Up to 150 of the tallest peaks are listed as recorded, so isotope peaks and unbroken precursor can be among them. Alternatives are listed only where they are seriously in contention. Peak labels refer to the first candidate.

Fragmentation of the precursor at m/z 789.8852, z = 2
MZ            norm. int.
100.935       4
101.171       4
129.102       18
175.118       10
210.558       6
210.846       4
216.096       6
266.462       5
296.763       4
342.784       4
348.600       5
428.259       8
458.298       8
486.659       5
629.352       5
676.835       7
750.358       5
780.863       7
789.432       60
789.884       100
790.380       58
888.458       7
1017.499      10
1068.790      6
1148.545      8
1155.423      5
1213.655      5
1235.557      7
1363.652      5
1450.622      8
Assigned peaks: [(175.118, "y1"), (428.259, "y4"), (789.884, "p²⁺"), (790.380, "p²⁺ iso1"), (888.458, "y8"), (1017.499, "y9"), (1148.545, "y10"), (1235.557, "y11")]
Proposed sequence: KSQSMEVETMPGVR (prob. 99%)
Elemental formula: C64H111N19O23S2; Theoretical neutral mass: 1577.7542 Da; Error: +1.1 ppm; Explained intensity: 53%; Backbone bonds with an ion: 6 of 13; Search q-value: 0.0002; Measured neutral mass: 1577.756 Da

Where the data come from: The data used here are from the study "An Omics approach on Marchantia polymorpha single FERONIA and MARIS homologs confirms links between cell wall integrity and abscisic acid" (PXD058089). The sample originates from Marchantia polymorpha. Recorded for this sample: run type: fraction series; material: thallus with rhizoids; pooled conditions: Tak-1, Tak-2, Mpfer-1, Mpmri-1; extract: strong cation exchange fractionation; fraction: SCX fraction 8. Protein digestion was performed with trypsin. The mass spectrometer used was Q Exactive Plus, with HCD as the fragmentation method.